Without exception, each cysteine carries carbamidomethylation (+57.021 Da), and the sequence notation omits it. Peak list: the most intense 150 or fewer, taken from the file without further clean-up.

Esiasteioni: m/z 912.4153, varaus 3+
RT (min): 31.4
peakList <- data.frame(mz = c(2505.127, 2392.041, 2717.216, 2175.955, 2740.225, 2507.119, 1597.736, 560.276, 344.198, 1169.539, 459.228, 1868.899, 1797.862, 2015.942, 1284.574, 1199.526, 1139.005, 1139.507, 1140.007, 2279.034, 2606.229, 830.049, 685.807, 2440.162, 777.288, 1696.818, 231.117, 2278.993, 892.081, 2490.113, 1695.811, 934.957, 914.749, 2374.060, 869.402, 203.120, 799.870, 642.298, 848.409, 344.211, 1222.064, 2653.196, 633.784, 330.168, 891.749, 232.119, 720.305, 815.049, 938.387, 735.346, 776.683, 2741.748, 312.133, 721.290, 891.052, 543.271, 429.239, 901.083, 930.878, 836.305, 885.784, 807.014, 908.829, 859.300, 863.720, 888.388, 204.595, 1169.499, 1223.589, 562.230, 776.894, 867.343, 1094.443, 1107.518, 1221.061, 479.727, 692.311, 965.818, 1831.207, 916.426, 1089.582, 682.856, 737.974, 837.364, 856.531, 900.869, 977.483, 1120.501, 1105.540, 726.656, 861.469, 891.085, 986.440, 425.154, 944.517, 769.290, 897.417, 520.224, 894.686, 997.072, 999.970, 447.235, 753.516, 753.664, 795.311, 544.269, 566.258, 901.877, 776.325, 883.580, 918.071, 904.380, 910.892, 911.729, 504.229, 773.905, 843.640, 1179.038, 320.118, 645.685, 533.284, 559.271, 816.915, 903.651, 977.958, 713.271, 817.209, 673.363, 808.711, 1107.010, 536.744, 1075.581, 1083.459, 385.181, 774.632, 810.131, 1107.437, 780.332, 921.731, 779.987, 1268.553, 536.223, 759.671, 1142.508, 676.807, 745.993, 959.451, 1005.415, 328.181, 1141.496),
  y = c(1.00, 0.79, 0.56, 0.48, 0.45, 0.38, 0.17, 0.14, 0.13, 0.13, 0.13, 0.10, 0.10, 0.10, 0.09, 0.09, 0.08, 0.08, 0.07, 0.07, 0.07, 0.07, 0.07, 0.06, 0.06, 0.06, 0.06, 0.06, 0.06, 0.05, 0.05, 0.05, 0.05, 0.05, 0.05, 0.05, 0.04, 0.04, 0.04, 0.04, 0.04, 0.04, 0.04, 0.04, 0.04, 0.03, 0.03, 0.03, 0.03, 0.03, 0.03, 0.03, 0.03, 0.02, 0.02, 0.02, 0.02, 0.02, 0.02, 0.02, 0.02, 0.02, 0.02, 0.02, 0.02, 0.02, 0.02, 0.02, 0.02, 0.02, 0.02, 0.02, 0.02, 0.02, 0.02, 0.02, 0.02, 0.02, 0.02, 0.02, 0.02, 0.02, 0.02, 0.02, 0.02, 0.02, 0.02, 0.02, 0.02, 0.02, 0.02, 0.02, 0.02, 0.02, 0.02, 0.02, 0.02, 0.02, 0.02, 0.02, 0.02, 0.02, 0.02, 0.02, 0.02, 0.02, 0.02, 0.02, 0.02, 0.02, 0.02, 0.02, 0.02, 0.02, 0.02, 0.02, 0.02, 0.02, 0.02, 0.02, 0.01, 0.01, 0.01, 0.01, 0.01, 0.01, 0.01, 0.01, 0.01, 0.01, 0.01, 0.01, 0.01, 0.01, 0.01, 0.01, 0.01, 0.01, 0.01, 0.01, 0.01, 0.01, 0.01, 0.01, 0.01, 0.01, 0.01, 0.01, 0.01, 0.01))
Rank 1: MVLDTCM(ox)ATVGAVSNPDHM(ox)NQNLGK, probability 0.99
Modifications: oxidation on M7 and oxidation on M19
Monoisotopic mass: 2734.2183 Da
Bonds covered: 15 of 24
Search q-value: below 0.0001
Protein: Large ribosomal subunit protein uL2 (rplB, B8H4D7)
Residues: 183-207
Ions assigned: 203.120 (a2) | 231.117 (b2) | 330.168 (internal-LDT) | 344.198 (b3) | 429.239 (internal-VLDT) | 459.228 (b4) | 536.744 (y9++) | 560.276 (b5) | 633.784 (y11-NH3++) | 642.298 (y11++) | 673.363 (y6) | 676.807 (y12-H2O++) | 685.807 (y12++) | 692.311 (a6) | 720.305 (b6) | 735.346 (y13++) | 867.343 (b7) | 891.085 (parent-CH4SO+++) | 934.957 (y18++) | 938.387 (b8) | 999.970 (y19-NH3++) | 1105.540 (y10-CH4SO) | 1107.010 (y21-CH4SO++) | 1107.518 (y21-CH4SO++ iso1) | 1120.501 (b10-H2O) | 1139.005 (y21++) | 1139.507 (y21++ iso1) | 1140.007 (y21++ iso2) | 1169.539 (y10) | 1597.736 (y15) | 1696.818 (y16) | 1797.862 (y17) | 1868.899 (y18) | 2015.942 (y19) | 2175.955 (y20) | 2374.060 (y22-H2O) | 2392.041 (y22) | 2505.127 (y23)

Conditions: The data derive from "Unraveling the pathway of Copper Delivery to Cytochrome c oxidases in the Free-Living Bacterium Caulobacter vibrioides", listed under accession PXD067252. Source species: Caulobacter vibrioides NA1000. Conditions of this sample: strain: NA1000; material: whole cells. Protease used: trypsin. Which instrument? timsTOF Pro.